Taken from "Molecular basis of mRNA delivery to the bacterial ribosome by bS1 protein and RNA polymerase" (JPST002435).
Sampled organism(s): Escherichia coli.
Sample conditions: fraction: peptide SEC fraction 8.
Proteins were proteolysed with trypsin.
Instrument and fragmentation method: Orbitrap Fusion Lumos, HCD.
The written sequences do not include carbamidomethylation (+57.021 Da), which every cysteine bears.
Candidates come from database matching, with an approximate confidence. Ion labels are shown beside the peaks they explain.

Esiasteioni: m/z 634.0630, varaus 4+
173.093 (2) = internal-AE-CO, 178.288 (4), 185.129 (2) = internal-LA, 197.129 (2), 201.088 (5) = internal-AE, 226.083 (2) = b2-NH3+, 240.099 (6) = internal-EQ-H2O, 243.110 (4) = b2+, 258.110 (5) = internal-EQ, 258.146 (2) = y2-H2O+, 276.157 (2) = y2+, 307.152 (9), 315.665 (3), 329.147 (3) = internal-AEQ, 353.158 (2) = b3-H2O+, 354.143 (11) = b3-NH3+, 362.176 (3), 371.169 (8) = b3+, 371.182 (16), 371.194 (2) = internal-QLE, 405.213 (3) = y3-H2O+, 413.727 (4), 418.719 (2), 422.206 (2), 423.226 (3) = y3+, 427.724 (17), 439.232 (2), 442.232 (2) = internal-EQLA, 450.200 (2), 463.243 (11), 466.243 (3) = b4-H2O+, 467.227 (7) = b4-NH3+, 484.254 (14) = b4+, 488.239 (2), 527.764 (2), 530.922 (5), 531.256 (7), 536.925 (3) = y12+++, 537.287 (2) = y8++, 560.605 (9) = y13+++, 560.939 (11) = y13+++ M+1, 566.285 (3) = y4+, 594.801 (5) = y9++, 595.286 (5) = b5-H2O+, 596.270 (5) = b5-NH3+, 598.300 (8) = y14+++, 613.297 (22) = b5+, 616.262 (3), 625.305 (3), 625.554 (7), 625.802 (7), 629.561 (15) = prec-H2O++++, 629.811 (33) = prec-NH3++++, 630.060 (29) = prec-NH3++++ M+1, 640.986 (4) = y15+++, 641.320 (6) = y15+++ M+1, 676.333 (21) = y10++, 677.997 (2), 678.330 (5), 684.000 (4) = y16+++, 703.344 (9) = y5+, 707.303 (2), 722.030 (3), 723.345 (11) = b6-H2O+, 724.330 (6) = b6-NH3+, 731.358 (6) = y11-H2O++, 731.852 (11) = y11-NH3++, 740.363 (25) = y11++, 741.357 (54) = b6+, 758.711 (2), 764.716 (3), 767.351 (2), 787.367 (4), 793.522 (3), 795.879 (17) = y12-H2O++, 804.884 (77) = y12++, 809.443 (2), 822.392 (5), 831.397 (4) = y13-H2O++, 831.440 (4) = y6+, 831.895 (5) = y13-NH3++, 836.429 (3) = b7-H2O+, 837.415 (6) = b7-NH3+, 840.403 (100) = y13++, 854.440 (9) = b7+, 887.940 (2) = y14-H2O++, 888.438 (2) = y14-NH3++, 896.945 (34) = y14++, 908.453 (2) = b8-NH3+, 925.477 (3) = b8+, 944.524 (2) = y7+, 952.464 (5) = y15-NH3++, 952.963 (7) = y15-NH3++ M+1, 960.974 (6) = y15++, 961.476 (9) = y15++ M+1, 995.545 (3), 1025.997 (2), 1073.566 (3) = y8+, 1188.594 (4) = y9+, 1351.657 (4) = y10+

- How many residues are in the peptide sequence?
  Peptide length = 20 residues.

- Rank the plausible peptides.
  QNQLEQLAEQYDELKHE(me)FEK [90%]

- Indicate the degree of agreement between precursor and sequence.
  The computed m/z is 634.0606; the error is therefore +3.8 ppm.

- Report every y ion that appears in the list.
  y2, y3, y4, y5, y6, y7, y8, y9, y10, y11, y12, y13, y14, y15 and y16.

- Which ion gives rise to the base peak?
  At m/z 840.403: y13++, corresponding to the last 13 residues (AEQYDELKHEFEK), charge 2+.

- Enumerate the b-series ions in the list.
  b2, b3, b4, b5, b6, b7 and b8.